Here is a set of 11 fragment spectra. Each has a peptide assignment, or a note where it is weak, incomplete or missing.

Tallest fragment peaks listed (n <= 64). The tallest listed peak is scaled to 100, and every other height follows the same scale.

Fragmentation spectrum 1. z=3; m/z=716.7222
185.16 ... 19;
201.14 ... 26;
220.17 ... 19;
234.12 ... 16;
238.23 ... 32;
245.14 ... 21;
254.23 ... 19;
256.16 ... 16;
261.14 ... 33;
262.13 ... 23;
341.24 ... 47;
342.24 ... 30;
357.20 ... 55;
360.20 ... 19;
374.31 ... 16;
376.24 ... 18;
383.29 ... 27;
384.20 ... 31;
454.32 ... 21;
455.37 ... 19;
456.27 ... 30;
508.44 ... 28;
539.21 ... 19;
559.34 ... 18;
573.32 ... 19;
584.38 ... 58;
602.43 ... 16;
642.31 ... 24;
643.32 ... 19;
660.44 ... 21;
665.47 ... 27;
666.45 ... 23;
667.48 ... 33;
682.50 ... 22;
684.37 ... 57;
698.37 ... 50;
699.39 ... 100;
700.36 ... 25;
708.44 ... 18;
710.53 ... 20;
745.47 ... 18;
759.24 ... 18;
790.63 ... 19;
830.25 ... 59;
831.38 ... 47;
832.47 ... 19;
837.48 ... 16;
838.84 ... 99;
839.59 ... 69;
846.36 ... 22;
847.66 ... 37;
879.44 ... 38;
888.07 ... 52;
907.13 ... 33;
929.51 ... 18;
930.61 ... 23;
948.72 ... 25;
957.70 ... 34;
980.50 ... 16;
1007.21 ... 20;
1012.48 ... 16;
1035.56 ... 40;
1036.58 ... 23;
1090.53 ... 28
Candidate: K[Label:13C(6)15N(2)]TK[Label:13C(6)15N(2)]PPR[Label:13C(6)15N(4)]PDS[Phospho]PATTPNISVK[Label:13C(6)15N(2)]
Match probability: 0.95
Chemical formula: C65[13C]24H153N16[15N]10O31P | Source protein: ETS-related transcription factor Elf-1 (ELF1, P32519)
Assignments:
ion	m/z
b2-H2O	220.17
b2	238.23
y2	254.23
y3	341.24
b3	374.31
y4	454.32
b9-H3PO4(2+)	508.44
y6	665.47
precursor-H3PO4(3+)	684.37
y15(2+)	839.59
y16(2+)	888.07
y17-H3PO4(2+)	907.13
b8-NH3	929.51
y18-H3PO4(2+)	957.70
y10	1035.56
y10 isotope	1036.58

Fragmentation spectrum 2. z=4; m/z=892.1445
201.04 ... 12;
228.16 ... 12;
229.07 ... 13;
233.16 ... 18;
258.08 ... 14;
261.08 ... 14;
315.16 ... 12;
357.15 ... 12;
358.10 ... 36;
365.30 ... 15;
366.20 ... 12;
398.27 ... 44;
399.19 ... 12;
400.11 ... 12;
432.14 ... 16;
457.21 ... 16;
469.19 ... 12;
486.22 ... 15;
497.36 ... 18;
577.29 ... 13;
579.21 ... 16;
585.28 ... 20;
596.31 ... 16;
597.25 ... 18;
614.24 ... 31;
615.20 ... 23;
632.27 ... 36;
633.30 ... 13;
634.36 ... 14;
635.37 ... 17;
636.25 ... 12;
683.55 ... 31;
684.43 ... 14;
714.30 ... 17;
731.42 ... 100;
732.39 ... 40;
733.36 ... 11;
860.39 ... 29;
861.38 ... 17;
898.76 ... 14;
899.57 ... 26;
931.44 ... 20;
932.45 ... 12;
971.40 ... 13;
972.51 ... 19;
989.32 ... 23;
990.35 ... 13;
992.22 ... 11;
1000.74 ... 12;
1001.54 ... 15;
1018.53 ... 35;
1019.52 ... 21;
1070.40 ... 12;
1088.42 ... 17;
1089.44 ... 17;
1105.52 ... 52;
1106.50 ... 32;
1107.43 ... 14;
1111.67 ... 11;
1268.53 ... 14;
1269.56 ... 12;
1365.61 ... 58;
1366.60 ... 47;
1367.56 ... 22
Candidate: unassigned

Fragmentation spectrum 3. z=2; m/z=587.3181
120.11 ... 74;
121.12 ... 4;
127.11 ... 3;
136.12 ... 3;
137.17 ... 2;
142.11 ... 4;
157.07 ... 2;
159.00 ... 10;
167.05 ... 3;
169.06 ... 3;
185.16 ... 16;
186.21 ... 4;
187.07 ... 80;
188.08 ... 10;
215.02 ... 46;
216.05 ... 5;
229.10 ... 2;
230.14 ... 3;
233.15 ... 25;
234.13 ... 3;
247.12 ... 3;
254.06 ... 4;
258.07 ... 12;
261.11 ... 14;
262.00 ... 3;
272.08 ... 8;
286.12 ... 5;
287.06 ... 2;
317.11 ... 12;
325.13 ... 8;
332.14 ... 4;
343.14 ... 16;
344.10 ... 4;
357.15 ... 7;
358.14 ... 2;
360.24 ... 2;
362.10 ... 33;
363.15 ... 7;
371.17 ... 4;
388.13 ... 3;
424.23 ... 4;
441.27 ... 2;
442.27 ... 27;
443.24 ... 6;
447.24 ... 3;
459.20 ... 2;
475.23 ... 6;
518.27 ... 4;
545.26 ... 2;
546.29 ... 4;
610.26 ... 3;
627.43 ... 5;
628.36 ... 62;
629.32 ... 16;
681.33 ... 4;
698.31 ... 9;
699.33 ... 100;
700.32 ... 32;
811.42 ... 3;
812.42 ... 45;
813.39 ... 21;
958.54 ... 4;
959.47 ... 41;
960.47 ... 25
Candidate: DVFLAWVASR[Label:13C(6)15N(4)]
Match probability: 0.99
Chemical formula: C49[13C]6H82N10[15N]4O14 | Source protein: TOX high mobility group box family member 4 (TOX4, O94842)
Assignments:
ion	m/z
imm. F	120.11
imm. W	159.00
y1-H2O	167.05
y1	185.16
a2	187.07
b2	215.02
y2-H2O	254.06
y2	272.08
y3-H2O	325.13
y3	343.14
b3	362.10
b3 isotope	363.15
y4-H2O	424.23
y4	442.27
y4 isotope	443.24
a4	447.24
b4	475.23
a5	518.27
b5	546.29
y5-H2O	610.26
y5	628.36
y5 isotope	629.32
y6-H2O	681.33
y6	699.33
y6 isotope	700.32
y7	812.42
y8	959.47
y8 isotope	960.47

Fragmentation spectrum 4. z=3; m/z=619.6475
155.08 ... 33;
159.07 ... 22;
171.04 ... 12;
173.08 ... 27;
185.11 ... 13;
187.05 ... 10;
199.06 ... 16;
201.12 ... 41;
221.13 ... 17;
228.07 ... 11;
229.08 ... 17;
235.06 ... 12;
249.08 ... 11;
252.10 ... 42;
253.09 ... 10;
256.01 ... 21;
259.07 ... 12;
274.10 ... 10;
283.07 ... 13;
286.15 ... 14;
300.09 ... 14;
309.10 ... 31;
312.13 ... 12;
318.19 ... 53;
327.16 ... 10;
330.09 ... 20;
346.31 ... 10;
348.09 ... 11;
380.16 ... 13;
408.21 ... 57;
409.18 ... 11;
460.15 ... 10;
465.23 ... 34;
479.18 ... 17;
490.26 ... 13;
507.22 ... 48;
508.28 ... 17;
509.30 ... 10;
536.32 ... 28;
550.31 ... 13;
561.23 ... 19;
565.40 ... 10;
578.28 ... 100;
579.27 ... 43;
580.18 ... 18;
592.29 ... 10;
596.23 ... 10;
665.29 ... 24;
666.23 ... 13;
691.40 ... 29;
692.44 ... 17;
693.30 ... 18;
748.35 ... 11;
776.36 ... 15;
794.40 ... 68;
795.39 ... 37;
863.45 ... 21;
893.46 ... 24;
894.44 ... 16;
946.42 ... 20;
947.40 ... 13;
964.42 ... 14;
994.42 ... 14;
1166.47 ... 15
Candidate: NHGVVALGDTVEEAFYK[Label:13C(6)15N(2)]
Match probability: 0.99
Chemical formula: C77[13C]6H125N19[15N]2O27 | Source protein: Beta-adducin (ADD2, P35612)
Assignments:
ion	m/z
y1	155.08
b2-NH3	235.06
b2	252.10
b3	309.10
y2	318.19
b7(2+)	346.31
a4	380.16
b4	408.21
b4 isotope	409.18
y3	465.23
b5-NH3	490.26
b5	507.22
b5 isotope	508.28
y4	536.32
a6	550.31
b6-NH3	561.23
b6	578.28
b6 isotope	579.27
y5	665.29
y5 isotope	666.23
b7	691.40
b8	748.35
y6-H2O	776.36
y6	794.40
y6 isotope	795.39
b9	863.45
y7	893.46
y7 isotope	894.44
b10-H2O	946.42
b10-H2O isotope	947.40
b10	964.42
y8	994.42
y10	1166.47

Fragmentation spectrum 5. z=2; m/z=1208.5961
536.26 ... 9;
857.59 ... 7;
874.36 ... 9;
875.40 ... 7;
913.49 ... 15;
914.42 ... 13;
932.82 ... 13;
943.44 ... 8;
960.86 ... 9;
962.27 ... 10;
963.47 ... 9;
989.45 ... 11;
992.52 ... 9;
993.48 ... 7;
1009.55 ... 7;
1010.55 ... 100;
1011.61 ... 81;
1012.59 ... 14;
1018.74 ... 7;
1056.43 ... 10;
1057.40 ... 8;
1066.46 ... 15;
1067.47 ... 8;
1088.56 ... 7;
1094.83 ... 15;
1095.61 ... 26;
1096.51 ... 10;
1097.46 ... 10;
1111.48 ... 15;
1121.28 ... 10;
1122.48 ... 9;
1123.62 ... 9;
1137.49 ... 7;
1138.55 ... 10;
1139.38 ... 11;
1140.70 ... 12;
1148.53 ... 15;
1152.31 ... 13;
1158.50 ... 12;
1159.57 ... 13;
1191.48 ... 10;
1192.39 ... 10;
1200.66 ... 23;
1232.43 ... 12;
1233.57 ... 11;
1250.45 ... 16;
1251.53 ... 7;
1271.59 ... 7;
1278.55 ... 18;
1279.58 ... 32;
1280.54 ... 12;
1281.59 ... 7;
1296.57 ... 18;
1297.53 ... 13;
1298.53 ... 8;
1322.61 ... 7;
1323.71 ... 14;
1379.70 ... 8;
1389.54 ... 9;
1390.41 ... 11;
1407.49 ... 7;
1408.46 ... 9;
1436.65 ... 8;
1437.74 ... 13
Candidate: no peptide assigned

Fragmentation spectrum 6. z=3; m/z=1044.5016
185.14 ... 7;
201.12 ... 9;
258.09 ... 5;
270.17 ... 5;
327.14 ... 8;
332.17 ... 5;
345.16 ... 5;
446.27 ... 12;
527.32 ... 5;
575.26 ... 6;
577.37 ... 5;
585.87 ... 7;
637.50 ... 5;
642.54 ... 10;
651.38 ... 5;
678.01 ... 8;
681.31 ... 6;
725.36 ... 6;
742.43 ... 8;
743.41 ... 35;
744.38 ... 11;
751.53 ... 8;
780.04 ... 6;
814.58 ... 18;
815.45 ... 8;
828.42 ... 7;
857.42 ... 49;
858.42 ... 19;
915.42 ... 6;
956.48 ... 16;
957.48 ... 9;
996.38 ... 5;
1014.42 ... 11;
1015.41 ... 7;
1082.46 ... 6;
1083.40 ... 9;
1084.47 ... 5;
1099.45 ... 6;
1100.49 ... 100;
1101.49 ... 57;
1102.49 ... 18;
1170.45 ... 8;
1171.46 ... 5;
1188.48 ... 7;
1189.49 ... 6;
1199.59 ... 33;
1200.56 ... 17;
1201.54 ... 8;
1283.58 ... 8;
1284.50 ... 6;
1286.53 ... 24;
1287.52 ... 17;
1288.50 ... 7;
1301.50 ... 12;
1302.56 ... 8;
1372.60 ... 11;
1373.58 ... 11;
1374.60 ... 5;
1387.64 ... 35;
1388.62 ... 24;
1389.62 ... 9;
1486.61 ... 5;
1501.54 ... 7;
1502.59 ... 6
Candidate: TEQGGAHFSVSSLAEGSVTSVGSVNPAENFR[Label:13C(6)15N(4)]
Match probability: 0.99
Chemical formula: C126[13C]6H205N35[15N]4O49 | Source protein: X-ray repair cross-complementing protein 5 (XRCC5, P13010)
Assignments:
ion	m/z
y1	185.14
y2	332.17
y3	446.27
y4	575.26
b13(2+)	651.38
b7	681.31
y6-H2O	725.36
b15-H2O(2+)	742.43
y6	743.41
y6 isotope	744.38
b15(2+)	751.53
b16(2+)	780.04
b17-H2O(2+)	814.58
b8	828.42
y7	857.42
y7 isotope	858.42
b9	915.42
y8	956.48
y8 isotope	957.48
b10-H2O	996.38
b10	1014.42
b10 isotope	1015.41
y10-H2O	1082.46
b11-H2O or y10-NH3	1083.40
y10	1100.49
b12-H2O	1170.45
b12	1188.48
b12 isotope	1189.49
y11	1199.59
y11 isotope	1200.56
b13-H2O	1283.58
y12	1286.53
y12 isotope	1287.52
b13	1301.50
b13 isotope	1302.56
b14	1372.60
b14 isotope	1373.58
y13	1387.64
y13 isotope	1388.62
y14	1486.61
b15	1501.54
b15 isotope	1502.59

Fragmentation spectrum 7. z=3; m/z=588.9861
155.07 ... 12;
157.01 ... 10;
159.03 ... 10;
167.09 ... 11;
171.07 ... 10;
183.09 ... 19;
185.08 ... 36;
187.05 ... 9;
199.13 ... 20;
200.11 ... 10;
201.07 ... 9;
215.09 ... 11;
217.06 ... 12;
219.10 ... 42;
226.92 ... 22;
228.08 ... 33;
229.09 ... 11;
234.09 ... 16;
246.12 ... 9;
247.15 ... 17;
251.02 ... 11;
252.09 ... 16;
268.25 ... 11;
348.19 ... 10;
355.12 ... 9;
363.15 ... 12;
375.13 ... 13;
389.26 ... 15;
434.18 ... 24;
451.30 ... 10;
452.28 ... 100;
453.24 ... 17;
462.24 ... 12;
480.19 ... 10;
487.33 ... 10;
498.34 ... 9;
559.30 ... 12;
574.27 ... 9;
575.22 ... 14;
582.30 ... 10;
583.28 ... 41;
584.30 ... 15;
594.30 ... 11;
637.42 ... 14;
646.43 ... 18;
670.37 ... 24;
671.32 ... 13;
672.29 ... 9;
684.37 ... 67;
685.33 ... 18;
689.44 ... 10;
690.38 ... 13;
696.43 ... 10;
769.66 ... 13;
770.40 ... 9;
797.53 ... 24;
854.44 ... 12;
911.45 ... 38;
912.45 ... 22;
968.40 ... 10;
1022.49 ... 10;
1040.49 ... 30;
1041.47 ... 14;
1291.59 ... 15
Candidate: GAVFVDK[Label:13C(6)15N(2)]ENLTMPGLR[Label:13C(6)15N(4)]
Match probability: 0.99
Chemical formula: C65[13C]12H127N15[15N]6O23S | Source protein: Trafficking protein particle complex subunit 12 (TRAPPC12, Q8WVT3)
Assignments:
ion	m/z
y1-H2O	167.09
y1	185.08
b3	228.08
y3	355.12
b7(2+)	363.15
b4	375.13
y4	452.28
y4 isotope	453.24
y5	583.28
y5 isotope	584.30
y11-H2O(2+)	637.42
y11(2+)	646.43
y6	684.37
y6 isotope	685.33
y13(2+)	769.66
y7	797.53
b8 or y15(2+)	854.44
y8	911.45
y8 isotope	912.45
b9	968.40
y9-H2O	1022.49
y9	1040.49
y9 isotope	1041.47
y11	1291.59

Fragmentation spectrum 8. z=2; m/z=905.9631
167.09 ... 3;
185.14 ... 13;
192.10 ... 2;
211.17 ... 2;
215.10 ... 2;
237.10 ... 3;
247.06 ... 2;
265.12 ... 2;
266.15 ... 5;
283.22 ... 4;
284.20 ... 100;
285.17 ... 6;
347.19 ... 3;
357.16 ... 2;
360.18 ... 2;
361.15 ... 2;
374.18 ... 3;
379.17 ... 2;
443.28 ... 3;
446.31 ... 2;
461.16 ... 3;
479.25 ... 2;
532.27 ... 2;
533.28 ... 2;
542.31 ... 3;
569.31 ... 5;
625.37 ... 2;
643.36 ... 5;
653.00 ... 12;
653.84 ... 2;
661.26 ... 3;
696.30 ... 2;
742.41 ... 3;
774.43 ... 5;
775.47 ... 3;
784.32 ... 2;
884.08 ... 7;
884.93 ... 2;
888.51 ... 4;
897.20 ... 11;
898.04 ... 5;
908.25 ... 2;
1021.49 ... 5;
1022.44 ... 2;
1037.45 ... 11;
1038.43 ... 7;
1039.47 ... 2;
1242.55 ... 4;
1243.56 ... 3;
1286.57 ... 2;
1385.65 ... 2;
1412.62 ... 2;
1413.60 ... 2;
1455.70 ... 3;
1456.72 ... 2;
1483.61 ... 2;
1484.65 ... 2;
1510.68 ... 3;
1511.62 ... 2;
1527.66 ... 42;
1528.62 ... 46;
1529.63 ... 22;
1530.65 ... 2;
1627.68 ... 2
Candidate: YTLETR[Label:13C(6)15N(4)]PNQEGIDVR[Label:13C(6)15N(4)]
Match probability: 0.99
Chemical formula: C64[13C]12H123N15[15N]8O27 | Source protein: Insulin-degrading enzyme (IDE, P14735)
Assignments:
ion	m/z
y1-H2O	167.09
y1	185.14
a2	237.10
b2-H2O	247.06
b2	265.12
y2-H2O	266.15
y2	284.20
b3-H2O	360.18
a4	479.25
y5	569.31
y11(2+)	653.00
b6	774.43
b6 isotope	775.47
precursor-H2O(2+)	897.20
y9	1037.45
y9 isotope	1038.43
b10	1242.55
b10 isotope	1243.56
y11-H2O	1286.57
b12	1412.62
b12 isotope	1413.60
b13-NH3	1510.68
b13-NH3 isotope	1511.62
b13	1527.66
b13 isotope	1528.62

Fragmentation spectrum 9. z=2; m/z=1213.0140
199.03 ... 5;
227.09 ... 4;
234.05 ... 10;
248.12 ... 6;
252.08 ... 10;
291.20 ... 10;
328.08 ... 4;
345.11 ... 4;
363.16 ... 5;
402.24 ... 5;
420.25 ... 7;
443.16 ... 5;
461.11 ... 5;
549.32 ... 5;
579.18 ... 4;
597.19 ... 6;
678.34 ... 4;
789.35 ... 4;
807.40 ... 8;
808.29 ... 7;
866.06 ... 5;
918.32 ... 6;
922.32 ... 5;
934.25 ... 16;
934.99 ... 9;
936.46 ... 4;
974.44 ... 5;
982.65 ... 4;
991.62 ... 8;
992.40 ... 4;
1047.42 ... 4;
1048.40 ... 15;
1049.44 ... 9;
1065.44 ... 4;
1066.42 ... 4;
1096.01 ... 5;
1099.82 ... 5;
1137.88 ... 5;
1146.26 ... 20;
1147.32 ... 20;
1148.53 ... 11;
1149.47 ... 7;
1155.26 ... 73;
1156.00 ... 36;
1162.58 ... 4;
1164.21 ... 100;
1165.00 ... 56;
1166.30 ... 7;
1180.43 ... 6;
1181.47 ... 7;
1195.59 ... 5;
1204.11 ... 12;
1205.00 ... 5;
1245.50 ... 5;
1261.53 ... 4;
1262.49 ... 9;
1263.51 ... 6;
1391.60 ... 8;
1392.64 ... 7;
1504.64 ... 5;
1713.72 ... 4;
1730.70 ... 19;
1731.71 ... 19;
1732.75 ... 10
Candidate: ESEDK[Label:13C(6)15N(2)]PEIEDVGS[Phospho]DEEEEK[Label:13C(6)15N(2)]K[Label:13C(6)15N(2)]
Match probability: 0.99
Chemical formula: C76[13C]18H150N17[15N]6O48P | Source protein: Heat shock protein HSP 90-alpha (HSP90AA1, P07900)
Assignments:
ion	m/z
b2-H2O	199.03
y2	291.20
b3-H2O	328.08
y3-H2O	402.24
y3	420.25
b4-H2O	443.16
b4	461.11
y4	549.32
b5-H2O	579.18
b5	597.19
y5	678.34
y6-H2O	789.35
y6	807.40
b8-H2O	918.32
y7	922.32
y16-H3PO4(2+)	934.25
b8	936.46
y17-H3PO4(2+)	991.62
b9-H2O	1047.42
b9-NH3 or y9-H3PO4	1048.40
b9	1065.44
y18-H2O(2+)	1096.01
y9	1146.26
b10-H2O	1162.58
precursor-H3PO4(2+)	1164.21
b10	1180.43
precursor-H2O(2+)	1204.11
y10	1245.50
b11-H2O	1261.53
b11-NH3 or y11-H3PO4	1262.49
y12-H3PO4	1391.60
y12-H3PO4 isotope	1392.64
y13-H3PO4	1504.64
y14-H2O	1713.72
y15-H3PO4 or b15-NH3	1730.70
y14	1731.71
y14 isotope	1732.75

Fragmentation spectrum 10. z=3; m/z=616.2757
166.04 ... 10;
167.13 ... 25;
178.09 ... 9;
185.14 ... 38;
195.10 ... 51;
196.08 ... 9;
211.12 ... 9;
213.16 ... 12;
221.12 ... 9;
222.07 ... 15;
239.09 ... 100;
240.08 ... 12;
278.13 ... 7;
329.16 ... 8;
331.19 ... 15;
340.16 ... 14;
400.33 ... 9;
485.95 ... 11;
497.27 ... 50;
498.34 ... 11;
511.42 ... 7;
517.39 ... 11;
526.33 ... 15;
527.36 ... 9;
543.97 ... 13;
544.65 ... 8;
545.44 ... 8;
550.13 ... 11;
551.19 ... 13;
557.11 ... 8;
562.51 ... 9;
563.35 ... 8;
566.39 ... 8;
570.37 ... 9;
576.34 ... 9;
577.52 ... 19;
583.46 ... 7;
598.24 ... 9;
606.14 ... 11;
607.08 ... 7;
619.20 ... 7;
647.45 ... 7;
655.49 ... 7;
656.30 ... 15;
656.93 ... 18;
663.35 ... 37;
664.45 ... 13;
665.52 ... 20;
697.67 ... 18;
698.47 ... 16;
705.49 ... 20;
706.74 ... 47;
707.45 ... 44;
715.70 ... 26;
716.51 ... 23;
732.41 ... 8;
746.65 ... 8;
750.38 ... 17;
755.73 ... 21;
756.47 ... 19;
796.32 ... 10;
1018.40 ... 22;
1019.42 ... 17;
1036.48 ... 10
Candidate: THTTALAGR[Label:13C(6)15N(4)]S[Phospho]PS[Phospho]PASGR[Label:13C(6)15N(4)]
Match probability: 0.98
Chemical formula: C56[13C]12H117N17[15N]8O30P2 | Source protein: Serine/arginine repetitive matrix protein 2 (SRRM2, Q9UQ35)
Assignments:
ion	m/z
y1-H2O	167.13
y1	185.14
a2	211.12
b2-H2O or b4(2+)	221.12
b2	239.09
y3	329.16
b3	340.16
y4	400.33
y5	497.27
y5 isotope	498.34
b10(2+)	543.97
y6-H3PO4	566.39
y10(2+)	576.34
b11-H2O(2+)	583.46
y12-H3PO4(2+)	619.20
y7-H3PO4	663.35
y14-H3PO4(2+)	705.49

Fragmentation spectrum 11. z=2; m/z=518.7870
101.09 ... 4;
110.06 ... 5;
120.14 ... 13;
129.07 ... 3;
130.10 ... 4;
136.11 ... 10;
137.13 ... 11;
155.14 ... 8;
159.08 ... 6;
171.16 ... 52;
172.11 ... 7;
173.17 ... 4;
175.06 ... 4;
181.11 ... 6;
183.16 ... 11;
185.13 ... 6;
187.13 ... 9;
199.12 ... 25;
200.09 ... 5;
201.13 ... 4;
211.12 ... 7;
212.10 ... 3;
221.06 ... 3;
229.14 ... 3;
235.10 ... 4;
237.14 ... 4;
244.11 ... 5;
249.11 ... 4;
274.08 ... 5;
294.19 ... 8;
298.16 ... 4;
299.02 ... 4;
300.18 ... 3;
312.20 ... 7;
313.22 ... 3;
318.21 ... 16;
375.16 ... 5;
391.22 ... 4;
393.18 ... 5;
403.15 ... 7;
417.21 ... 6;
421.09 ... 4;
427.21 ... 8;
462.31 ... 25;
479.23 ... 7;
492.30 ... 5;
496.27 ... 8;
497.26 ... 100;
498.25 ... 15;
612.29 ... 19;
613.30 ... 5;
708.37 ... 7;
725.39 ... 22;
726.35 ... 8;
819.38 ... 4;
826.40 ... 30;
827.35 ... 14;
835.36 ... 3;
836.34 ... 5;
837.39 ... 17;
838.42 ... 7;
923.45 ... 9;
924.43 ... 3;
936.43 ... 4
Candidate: LPTIDPNTR[Label:13C(6)15N(4)]
Match probability: 0.99
Chemical formula: C38[13C]6H75N9[15N]4O15 | Source protein: GTP-binding protein 4 (GTPBP4, Q9BZE4)
Assignments:
ion	m/z
a2	183.16
y1	185.13
b2	211.12
y4(2+)	249.11
b3-H2O	294.19
b3	312.20
y8(2+)	462.31
y4-H2O	479.23
y4	497.26
y4 isotope	498.25
y5	612.29
y5 isotope	613.30
y6-NH3	708.37
y6	725.39
y6 isotope	726.35
y7	826.40
y7 isotope	827.35
b8-NH3	835.36
y8	923.45
y8 isotope	924.43

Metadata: Material from Homo sapiens was analysed. Which instrument? Orbitrap Fusion. Fragment masses are of low resolution, good to about 0.5 m/z.